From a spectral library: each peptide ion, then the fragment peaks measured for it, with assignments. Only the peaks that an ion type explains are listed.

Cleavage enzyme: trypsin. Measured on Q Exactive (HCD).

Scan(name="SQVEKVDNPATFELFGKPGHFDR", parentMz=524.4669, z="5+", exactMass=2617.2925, msms={728.347: (100, "y(6)"), 530.770: (66, "y(9)^2+"), 587.311: (46, "y(10)^2+"), 216.098: (44, "b(2)"), 457.238: (36, "y(8)^2+"), 775.891: (32, "y(13)^2+"), 651.833: (32, "y(11)^2+"), 725.368: (22, "y(12)^2+"), 364.677: (22, "y(6)^2+"), 186.124: (21, "internal GK"), 900.441: (18, "b(8)"), 573.627: (15, "y(15)^3+"), 221.128: (15, "internal TF-CO"), 249.124: (14, "internal TF"), 642.828: (13, "y(11)-H2O^2+"), 913.467: (13, "y(8)"), 277.119: (11, "internal FE"), 576.788: (10, "b(11)-H2O^2+ iso1"), 576.288: (10, "b(11)-H2O^2+"), 354.182: (9, "y(9)^3+"), 333.193: (8, "internal FGK"), 437.216: (8, "y(3)"), 201.124: (8, "internal VE-CO"), 199.071: (8, "b(2)-NH3"), 585.291: (7, "b(11)^2+"), 811.412: (7, "y(14)^2+"), 378.166: (7, "internal TFE"), 1060.539: (7, "y(9)"), 428.725: (6, "y(7)^2+"), 315.165: (6, "b(3)"), 243.134: (6, "internal EL"), 390.203: (6, "internal FEL"), 215.140: (6, "internal EL-CO"), 229.118: (6, "internal VE"), 786.395: (5, "b(7)")})
Match probability: 99%

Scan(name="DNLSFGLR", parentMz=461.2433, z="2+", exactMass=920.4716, msms={579.325: (100, "y(5)"), 230.077: (99, "b(2)"), 492.293: (67, "y(4)"), 86.097: (45, "immonium L/I"), 692.409: (40, "y(6)"), 120.081: (37, "immonium F"), 345.224: (29, "y(3)"), 175.119: (25, "y(1)"), 88.040: (22, "a(1)"), 213.051: (17, "b(2)-NH3"), 212.066: (14, "b(2)-H2O"), 202.082: (13, "a(2)"), 343.162: (7, "b(3)"), 413.166: (7, "b(4)-NH3"), 235.108: (6, "internal SF"), 201.123: (4, "internal LS"), 288.202: (4, "y(2)"), 326.135: (4, "b(3)-NH3"), 158.093: (4, "y(1)-NH3"), 328.198: (4, "y(3)-NH3"), 143.118: (3, "internal GL-CO"), 315.167: (3, "a(3)"), 475.266: (3, "y(4)-NH3"), 674.398: (3, "y(6)-H2O"), 171.113: (3, "internal GL"), 271.177: (3, "y(2)-NH3"), 452.730: (3, "precursor-NH3^2+"), 325.150: (3, "b(3)-H2O"), 430.194: (2, "b(4)"), 173.128: (1, "internal LS-CO")})
Match probability: 99%

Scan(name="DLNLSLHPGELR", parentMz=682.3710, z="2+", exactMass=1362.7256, msms={571.320: (100, "y(5)"), 175.119: (76, "y(1)"), 908.505: (69, "y(8)"), 708.378: (57, "y(6)"), 343.162: (54, "b(3)"), 201.124: (48, "a(2)"), 228.135: (42, "internal LN"), 821.468: (35, "y(7)"), 288.203: (34, "y(2)"), 568.313: (33, "y(10)^2+"), 229.118: (29, "b(2)"), 200.140: (26, "internal LN-CO"), 110.072: (21, "immonium H"), 525.270: (19, "b(5)-H2O"), 1021.587: (17, "y(9)"), 673.866: (16, "precursor-NH3^2+"), 793.423: (15, "b(7)"), 158.093: (15, "y(1)-NH3"), 638.350: (14, "b(6)-H2O"), 235.119: (14, "internal HP"), 559.317: (14, "y(10)-H2O^2+"), 456.244: (14, "b(4)"), 543.280: (14, "b(5)"), 511.292: (14, "y(9)^2+"), 673.365: (13, "precursor-H2O^2+"), 1135.612: (12, "y(10)"), 271.176: (11, "y(2)-NH3"), 454.754: (10, "y(8)^2+")})
Match probability: 99%

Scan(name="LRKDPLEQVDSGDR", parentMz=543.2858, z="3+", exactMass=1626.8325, msms={549.227: (100, "y(5)"), 648.295: (61, "y(6)"), 434.199: (53, "y(4)"), 776.354: (43, "y(7)"), 537.612: (34, "precursor-NH3^3+"), 905.396: (30, "y(8)"), 513.314: (28, "b(4)"), 175.119: (28, "y(1)"), 215.139: (26, "internal LE-CO"), 362.230: (23, "b(6)^2+"), 490.782: (20, "b(8)^2+"), 852.494: (19, "b(7)"), 482.270: (17, "b(8)-NH3^2+"), 723.451: (17, "b(6)"), 426.752: (16, "b(7)^2+"), 759.328: (16, "y(7)-NH3"), 379.675: (15, "y(7)-H2O^2+"), 540.317: (12, "b(9)^2+"), 597.827: (12, "b(10)^2+"), 183.149: (10, "internal PL-CO"), 417.747: (10, "b(7)-H2O^2+"), 305.686: (9, "b(5)^2+"), 347.167: (9, "y(3)"), 481.774: (9, "b(8)-H2O^2+"), 980.547: (9, "b(8)"), 537.281: (8, "precursor-H2O^3+"), 558.272: (7, "y(10)^2+"), 610.368: (7, "b(5)"), 258.108: (7, "internal EQ"), 695.458: (6, "a(6)"), 243.135: (6, "internal LE"), 240.098: (6, "internal EQ-H2O"), 211.144: (6, "internal PL")})
Match probability: 99%

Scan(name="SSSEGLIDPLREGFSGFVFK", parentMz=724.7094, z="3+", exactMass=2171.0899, msms={692.375: (100, "y(12)^2+"), 891.484: (89, "y(16)^2+"), 806.431: (64, "y(14)^2+"), 749.888: (40, "y(13)^2+"), 999.522: (33, "y(18)^2+"), 956.506: (27, "y(17)^2+ iso1"), 294.181: (26, "y(2)"), 862.972: (25, "y(15)^2+"), 956.003: (21, "y(17)^2+"), 244.093: (21, "b(3)-H2O"), 217.082: (18, "internal SE"), 175.072: (17, "b(2)"), 274.103: (15, "internal SEG"), 189.087: (11, "internal SE-CO"), 199.071: (11, "internal SE-H2O"), 157.061: (10, "b(2)-H2O"), 373.135: (9, "b(4)-H2O"), 256.093: (8, "internal SEG-H2O"), 387.188: (6, "internal SEGL"), 561.251: (6, "b(6)"), 393.251: (6, "y(3)"), 946.999: (5, "y(17)-H2O^2+"), 533.255: (5, "a(6)"), 1383.744: (5, "y(12)"), 543.241: (5, "b(6)-H2O"), 684.374: (5, "y(6)"), 430.156: (5, "b(5)-H2O"), 888.464: (4, "y(8)"), 187.072: (4, "internal EG"), 276.172: (3, "y(2)-H2O")})
Match probability: 90%